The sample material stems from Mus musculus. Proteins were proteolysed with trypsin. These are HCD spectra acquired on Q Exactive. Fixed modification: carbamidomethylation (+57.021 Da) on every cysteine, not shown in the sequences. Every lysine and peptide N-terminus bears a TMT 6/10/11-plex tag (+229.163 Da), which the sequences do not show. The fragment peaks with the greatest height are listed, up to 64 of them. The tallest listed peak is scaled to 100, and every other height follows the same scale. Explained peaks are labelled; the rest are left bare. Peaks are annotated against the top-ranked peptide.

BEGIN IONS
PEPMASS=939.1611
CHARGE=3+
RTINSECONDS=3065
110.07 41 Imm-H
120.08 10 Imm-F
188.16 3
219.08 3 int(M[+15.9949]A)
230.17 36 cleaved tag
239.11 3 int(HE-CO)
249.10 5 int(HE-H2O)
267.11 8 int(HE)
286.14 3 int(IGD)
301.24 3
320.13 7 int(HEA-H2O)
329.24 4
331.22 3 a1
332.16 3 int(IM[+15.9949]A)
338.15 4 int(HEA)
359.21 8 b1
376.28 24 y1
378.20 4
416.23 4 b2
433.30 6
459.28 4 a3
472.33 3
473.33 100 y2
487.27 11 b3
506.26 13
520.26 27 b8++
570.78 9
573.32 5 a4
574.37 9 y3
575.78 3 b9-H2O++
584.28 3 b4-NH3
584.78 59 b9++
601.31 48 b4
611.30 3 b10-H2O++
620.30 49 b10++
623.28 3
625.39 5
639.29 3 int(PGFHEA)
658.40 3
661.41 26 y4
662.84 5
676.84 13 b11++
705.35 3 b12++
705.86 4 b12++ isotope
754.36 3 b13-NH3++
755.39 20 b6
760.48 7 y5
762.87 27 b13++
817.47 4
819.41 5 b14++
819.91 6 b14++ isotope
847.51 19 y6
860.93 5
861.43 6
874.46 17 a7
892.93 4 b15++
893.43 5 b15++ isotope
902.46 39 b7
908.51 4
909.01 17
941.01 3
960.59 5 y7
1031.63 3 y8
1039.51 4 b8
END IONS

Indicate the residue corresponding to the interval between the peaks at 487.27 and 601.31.
The gap amounts to 114.04; the matching residue is asparagine (N) at residue mass 114.04.

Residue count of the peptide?
Number of residues: 23.

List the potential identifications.
EGANPGFHEAIGDIM[+15.9949]ALSVSTPK
Certainty: 99%
Next best: -

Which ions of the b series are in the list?
b1, b2, b3, b4, b6, b7, b8, b9, b10, b11, b12, b13, b14 and b15.